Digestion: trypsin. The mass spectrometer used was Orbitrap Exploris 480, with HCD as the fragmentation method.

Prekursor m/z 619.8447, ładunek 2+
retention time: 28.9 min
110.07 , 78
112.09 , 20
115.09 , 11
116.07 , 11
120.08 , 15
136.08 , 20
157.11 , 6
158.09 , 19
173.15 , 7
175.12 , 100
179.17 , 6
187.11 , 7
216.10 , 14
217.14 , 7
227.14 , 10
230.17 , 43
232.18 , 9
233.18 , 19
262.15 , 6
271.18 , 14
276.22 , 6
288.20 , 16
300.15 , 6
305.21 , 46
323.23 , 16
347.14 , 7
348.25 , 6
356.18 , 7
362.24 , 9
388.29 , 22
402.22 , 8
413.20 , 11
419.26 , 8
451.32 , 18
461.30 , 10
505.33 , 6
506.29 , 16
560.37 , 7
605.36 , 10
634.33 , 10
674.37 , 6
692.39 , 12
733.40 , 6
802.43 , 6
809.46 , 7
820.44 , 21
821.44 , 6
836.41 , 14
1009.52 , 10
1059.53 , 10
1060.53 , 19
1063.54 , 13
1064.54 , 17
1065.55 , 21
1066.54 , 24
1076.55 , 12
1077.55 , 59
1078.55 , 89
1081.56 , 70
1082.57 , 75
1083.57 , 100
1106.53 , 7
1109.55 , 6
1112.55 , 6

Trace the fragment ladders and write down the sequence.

Precursor m/z 619.8447, charge 2+, neutral mass 1237.675 Da.

From the C-terminus, the y series, with water plus one proton (19.018) as its origin:
y1 175.12: +156.10 = R
y2 288.20: +113.08 = L/I
y? 634.33: +346.13 = an unresolved gap
y? 733.40: +99.07 = V
From the last y ion to the whole peptide (MH+): 505.28 = a gap that may be N + S, after taking off the terminal +304.21 (this step gives no order)

b series, read from the N-terminus, beginning at a proton (1.007):
b1 419.26: +418.25 = N with the terminal +304.21
b2 506.29: +87.03 = S
b3 605.36: +99.07 = V
b4 692.39: +87.03 = S
b5 820.44: +128.05 = Q
Subtracting water and the last b ion from MH+: 400.23 = an unresolved gap

Joining the ladders at b 820.44 and y 288.20: 131.05 = M

The peptide [TMTpro]-NSVSQMLR is the match, with a theoretical mass of 1237.677 Da. Note that the steps do not separate L from I.

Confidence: 99%
Explained peaks:
mz,ion
112.09,imm(R-NH3)
157.11,y1-H2O
158.09,y1-NH3
175.12,y1
271.18,y2-NH3
288.20,y2
305.21,tag ion
402.22,y3-NH3
419.26,b1
506.29,b2
605.36,b3
634.33,y5
674.37,b4-H2O
692.39,b4
733.40,y6
802.43,b5-H2O
820.44,b5